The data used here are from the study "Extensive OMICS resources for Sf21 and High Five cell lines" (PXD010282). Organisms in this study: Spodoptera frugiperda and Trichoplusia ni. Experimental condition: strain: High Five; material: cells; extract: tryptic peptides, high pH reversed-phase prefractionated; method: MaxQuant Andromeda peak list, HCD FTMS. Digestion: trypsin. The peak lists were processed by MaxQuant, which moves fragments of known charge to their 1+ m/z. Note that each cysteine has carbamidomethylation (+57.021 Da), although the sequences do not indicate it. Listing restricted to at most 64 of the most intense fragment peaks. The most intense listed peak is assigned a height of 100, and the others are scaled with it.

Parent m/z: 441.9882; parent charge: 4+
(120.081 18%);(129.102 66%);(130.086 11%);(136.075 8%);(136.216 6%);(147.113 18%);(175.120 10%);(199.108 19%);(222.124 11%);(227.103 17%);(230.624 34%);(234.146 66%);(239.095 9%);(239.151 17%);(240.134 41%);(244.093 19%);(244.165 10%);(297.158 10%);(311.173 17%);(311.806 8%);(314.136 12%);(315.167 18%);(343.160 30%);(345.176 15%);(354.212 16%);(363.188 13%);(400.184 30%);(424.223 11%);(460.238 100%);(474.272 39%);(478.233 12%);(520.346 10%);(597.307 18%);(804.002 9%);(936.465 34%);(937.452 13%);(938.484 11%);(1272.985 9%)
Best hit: KQPLTELHMNIPESK
Match probability: 99%
PTMs: none | Theoretical neutral mass: 1763.9240 Da | Precursor error: -0.2 ppm | Bonds covered: 7 of 14 | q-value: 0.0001 | Precursor neutral mass: 1763.924 Da | Residues the ladder does not order: K1-P3, L4-L7, M9-I11
Peak assignments:
m/z 120.081: b2-H2O++
m/z 129.102: y1-H2O
m/z 130.086: y1-NH3
m/z 147.113: y1
m/z 199.108: int. PE-CO
m/z 227.103: int. PE
m/z 230.624: y4++
m/z 234.146: y2
m/z 239.151: b2-H2O
m/z 240.134: b2-NH3
m/z 314.136: int. PES
m/z 345.176: y3-H2O
m/z 354.212: b3
m/z 363.188: y3
m/z 460.238: y4
m/z 474.272: b8++
m/z 478.233: y8++
m/z 937.452: y8-H2O